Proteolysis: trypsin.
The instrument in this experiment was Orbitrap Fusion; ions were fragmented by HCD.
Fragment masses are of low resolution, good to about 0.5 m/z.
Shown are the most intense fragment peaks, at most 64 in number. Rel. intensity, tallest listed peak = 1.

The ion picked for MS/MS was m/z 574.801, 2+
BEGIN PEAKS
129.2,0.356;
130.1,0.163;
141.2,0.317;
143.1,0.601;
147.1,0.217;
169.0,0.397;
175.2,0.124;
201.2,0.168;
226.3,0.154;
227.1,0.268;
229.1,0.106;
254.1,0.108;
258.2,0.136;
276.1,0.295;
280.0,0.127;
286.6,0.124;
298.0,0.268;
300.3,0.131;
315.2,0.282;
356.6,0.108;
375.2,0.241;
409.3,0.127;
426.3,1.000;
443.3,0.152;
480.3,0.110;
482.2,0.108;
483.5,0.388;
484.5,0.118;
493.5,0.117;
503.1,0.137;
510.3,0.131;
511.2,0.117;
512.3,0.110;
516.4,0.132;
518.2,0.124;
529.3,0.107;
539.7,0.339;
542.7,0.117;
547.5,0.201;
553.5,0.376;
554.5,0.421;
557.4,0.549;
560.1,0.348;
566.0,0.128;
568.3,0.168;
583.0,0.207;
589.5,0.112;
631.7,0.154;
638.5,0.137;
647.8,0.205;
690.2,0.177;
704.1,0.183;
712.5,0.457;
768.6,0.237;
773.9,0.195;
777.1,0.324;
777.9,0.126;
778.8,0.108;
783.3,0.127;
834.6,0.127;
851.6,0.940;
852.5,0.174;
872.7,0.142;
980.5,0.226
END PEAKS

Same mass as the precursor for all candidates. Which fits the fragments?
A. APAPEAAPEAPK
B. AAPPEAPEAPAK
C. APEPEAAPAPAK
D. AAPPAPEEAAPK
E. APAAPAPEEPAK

Pick C, APEPEAAPAPAK. Number of matched b and y ions: 6 for A, 5 for B, 11 for C, 5 for D and 6 for E.

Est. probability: 0.99
Assigned peaks: 426.3 [y9++], 851.6 [y9], 554.5 [y6], 169.0 [b2], 483.5 [y5], 129.2 [y1-H2O], 539.7 [y11++], 141.2 [a2], 315.2 [y3], 298.0 [b3], 980.5 [y10], 147.1 [y1], 852.5 [y9 isotope], 201.2 [y2-NH3], 566.0 [precursor-H2O++], 280.0 [b3-H2O], 834.6 [b9 or y9-NH3], 484.5 [y5 isotope]